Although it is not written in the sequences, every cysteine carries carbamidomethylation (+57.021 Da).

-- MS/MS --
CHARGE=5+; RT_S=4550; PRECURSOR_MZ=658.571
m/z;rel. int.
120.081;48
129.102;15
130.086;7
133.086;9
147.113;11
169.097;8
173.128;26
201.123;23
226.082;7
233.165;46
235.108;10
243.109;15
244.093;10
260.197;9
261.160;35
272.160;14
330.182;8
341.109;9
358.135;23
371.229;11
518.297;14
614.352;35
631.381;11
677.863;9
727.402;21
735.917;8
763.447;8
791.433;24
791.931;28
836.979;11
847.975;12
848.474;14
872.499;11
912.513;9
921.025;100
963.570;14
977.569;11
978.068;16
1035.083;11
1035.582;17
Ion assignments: 147.11: y1 +K; 260.20: y2 +I; 763.45: y12++; 836.98: y13++ +F; 872.50: y14++ +A; 921.03: y15++ +P; 614.35: y15+++; 977.57: y16++ +I; 1035.08: y17++ +D; 261.16: b2 +LF; 518.30: b5 +VTG; 631.38: b6 +L; 129.10: y1-H2O; 130.09: y1-NH3; 371.23: y3-NH3; 912.51: y15-NH3++; 233.17: a2; 169.10: internal PA; 173.13: internal VT-CO; 201.12: internal VT; 235.11: internal FS; 243.11: internal NQ; 244.09: internal QD; 272.16: internal TGL; 358.14: internal NQD; 120.08: imm(F); 978.07: y16++ isotope; 1035.58: y17++ isotope
Candidate: LFVTGLFSLNQDIPAFKEHLRDFLVQIK [90%]
Molecular formula: C156H242N38O40; Calculated mass: 3287.8071 Da; Protein: Exportin-1 (XPO1, O14980); Protein positions: 996-1023; Organism: Homo sapiens; Residues whose order the peaks leave open: L1-F2, V3-G5, F7-Q11, K17-Q26

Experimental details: The sample comes from Homo sapiens. Sample conditions: clinical group: histologically normal; time: fetal; material: heart; extract: basic reversed-phase peptide fractionation; method: basic reversed-phase fractionation, LTQ Orbitrap Elite; fraction: 01. Protease: trypsin. Method used for fragmentation: HCD.